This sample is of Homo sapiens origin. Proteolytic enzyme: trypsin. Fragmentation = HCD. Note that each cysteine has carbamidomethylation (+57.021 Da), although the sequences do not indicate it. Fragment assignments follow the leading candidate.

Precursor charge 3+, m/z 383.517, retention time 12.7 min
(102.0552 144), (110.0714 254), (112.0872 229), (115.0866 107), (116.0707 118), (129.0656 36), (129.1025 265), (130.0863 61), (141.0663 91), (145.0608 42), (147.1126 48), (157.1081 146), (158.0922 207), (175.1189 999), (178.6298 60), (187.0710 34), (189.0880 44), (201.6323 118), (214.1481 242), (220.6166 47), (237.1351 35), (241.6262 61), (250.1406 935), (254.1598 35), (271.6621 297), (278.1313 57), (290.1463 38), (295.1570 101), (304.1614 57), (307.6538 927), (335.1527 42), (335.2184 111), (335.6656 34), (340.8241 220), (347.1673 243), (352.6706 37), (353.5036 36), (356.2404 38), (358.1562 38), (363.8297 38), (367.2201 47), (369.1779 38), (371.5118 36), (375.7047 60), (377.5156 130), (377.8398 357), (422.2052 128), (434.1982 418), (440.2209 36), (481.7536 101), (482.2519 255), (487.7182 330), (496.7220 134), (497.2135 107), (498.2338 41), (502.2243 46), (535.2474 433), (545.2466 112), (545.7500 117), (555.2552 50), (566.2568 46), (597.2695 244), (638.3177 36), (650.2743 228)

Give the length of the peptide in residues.
Residues: 10.

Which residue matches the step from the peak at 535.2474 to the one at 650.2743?
Here the gap is 115.0269, a match for aspartate (D) with its residue mass of 115.0269.

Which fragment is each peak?
175.1189 [y1], 290.1463 [y2], 347.1673 [y3], 434.1982 [y4], 535.2474 [y5], 650.2743 [y6], 496.7220 [y9(2+)], 157.1081 [b2(2+)], 250.1406 [b4(2+)], 307.6538 [b5(2+)], 487.7182 [b9(2+)], 158.0922 [y1-17], 367.2201 [b3-17], 482.2519 [b4-17], 241.6262 [b4-17(2+)], 597.2695 [b5-17], 377.5156 [precursor-18(3+)], 377.8398 [precursor-17(3+)], 145.0608 [internal SG], 187.0710 [internal AD], 189.0880 [internal TS], 112.0872 [imm(R-17)]

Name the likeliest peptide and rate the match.
1) RRADDTSGDR 0.99

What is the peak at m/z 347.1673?
The ion y3 accounts for m/z 347.1673: the last 3 residues (GDR), charge 1+.

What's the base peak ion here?
The annotation at m/z 175.1189 is y1, which stands for the last residue (R), charge 1+.